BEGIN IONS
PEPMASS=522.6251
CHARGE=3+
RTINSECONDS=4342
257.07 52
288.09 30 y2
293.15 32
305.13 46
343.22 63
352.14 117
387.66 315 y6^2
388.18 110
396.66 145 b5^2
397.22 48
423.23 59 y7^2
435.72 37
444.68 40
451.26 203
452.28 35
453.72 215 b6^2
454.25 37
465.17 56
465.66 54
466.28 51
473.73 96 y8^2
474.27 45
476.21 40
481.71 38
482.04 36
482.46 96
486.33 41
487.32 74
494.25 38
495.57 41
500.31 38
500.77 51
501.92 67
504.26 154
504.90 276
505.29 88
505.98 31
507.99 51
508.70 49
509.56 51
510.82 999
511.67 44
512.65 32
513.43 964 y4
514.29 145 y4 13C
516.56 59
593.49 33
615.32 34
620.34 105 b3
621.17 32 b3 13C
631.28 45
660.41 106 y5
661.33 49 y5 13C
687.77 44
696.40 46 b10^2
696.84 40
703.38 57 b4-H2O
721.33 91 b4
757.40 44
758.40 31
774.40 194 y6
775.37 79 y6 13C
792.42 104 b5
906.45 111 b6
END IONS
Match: (tmtpro)-DLSTANFPQLR - near certain, 99%
Modifications: a TMTpro tag on the N-terminus
Molecular formula: C63[13C]7H113N17[15N]2O21
Calculated monoisotopic mass: 1564.8534 Da
Mass error: +0.0 ppm
Explained intensity: 44%
Organism: Streptomyces formicae
Observed mass: 1564.853 Da

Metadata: Taxon: Streptomyces formicae. Sample details: material: whole-cell biomass; medium: SFM agar; time: 5 days growth. The digestion used trypsin. Instrument = Orbitrap Eclipse; fragmentation = CID. Fragment m/z values are accurate only to about 0.5.